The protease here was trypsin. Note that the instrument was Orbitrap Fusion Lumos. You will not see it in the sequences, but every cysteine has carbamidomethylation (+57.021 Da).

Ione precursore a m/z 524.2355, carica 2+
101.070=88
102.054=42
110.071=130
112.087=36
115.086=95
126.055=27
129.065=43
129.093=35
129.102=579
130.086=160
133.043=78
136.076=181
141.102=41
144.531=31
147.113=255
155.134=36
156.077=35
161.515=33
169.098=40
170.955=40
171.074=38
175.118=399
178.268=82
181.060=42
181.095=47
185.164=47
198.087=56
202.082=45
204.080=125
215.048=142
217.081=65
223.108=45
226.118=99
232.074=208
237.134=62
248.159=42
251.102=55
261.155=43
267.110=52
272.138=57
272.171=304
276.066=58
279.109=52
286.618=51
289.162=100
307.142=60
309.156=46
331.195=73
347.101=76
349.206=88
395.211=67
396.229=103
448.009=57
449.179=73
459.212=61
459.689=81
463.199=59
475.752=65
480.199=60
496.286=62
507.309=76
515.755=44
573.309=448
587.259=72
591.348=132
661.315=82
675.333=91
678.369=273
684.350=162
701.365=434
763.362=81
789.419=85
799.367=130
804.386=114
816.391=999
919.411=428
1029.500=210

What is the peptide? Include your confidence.
ACDQGNINR, 0.98

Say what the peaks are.
101.070 = immonium Q, 112.087 = immonium R-NH3, 133.043 = immonium C(cam), 175.118 = y_1, 204.080 = a_2, 232.074 = b_2, 272.138 = y_2-NH3, 289.162 = y_2, 347.101 = b_3, 480.199 = y_8-NH3^2, 573.309 = y_5, 701.365 = y_6, 799.367 = y_7-NH3, 816.391 = y_7

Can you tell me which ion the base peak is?
That peak, m/z 816.391, is y_7: the last 7 residues (DQGNINR), charge 1+.